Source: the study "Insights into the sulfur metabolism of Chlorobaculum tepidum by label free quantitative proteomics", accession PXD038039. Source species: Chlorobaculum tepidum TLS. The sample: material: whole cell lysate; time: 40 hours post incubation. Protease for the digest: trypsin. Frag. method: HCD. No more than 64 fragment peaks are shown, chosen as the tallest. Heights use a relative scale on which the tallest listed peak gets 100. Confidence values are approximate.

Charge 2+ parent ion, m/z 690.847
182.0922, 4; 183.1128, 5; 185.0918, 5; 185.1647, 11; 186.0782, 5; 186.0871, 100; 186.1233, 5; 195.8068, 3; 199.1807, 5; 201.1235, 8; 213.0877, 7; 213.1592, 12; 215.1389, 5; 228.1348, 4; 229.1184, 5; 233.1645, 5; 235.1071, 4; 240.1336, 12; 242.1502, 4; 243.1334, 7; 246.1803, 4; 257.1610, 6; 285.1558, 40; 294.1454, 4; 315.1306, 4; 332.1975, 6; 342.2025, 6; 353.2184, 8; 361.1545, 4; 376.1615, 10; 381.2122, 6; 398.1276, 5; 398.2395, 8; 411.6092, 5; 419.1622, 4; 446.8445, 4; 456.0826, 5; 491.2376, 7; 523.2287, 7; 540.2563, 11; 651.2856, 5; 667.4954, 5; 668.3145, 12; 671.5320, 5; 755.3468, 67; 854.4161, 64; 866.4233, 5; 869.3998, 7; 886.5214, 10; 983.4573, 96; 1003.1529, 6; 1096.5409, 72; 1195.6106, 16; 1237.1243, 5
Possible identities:
1) ANVLEVSQFW(+31.99)R (strong)
Elemental formula: C62H93N17O19
Matched intensity: 77%
Cleavages seen: 7 of 10
From protein: 3-isopropylmalate dehydrogenase (leuB, P59028)
Organism: Chlorobaculum tepidum
Peak assignments:
182.0922, 4 "?"; 183.1128, 5 "?"; 185.0918, 5 "?"; 185.1647, 11 "internal VL-CO"; 186.0782, 5 "?"; 186.0871, 100 "b2+"; 186.1233, 5 "?"; 195.8068, 3 "?"; 199.1807, 5 "?"; 201.1235, 8 "internal EV-CO"; 213.0877, 7 "?"; 213.1592, 12 "internal VL"; 215.1389, 5 "internal LE-CO"; 228.1348, 4 "?"; 229.1184, 5 "internal EV"; 233.1645, 5 "?"; 235.1071, 4 "?"; 240.1336, 12 "?"; 242.1502, 4 "?"; 243.1334, 7 "internal LE"; 246.1803, 4 "?"; 257.1610, 6 "a3+"; 285.1558, 40 "b3+"; 294.1454, 4 "?"; 315.1306, 4 "?"; 332.1975, 6 "?"; 342.2025, 6 "internal VLE"; 353.2184, 8 "?"; 361.1545, 4 "?"; 376.1615, 10 "y2-NH3+"; 381.2122, 6 "b4-NH3+"; 398.1276, 5 "?"; 398.2395, 8 "b4+"; 411.6092, 5 "?"; 419.1622, 4 "?"; 446.8445, 4 "?"; 456.0826, 5 "?"; 491.2376, 7 "?"; 523.2287, 7 "y3-NH3+"; 540.2563, 11 "y3+"; 651.2856, 5 "y4-NH3+"; 667.4954, 5 "?"; 668.3145, 12 "y4+"; 671.5320, 5 "?"; 755.3468, 67 "y5+"; 854.4161, 64 "y6+"; 866.4233, 5 "?"; 869.3998, 7 "?"; 886.5214, 10 "?"; 983.4573, 96 "y7+"; 1003.1529, 6 "?"; 1096.5409, 72 "y8+"; 1195.6106, 16 "y9+"; 1237.1243, 5 "?"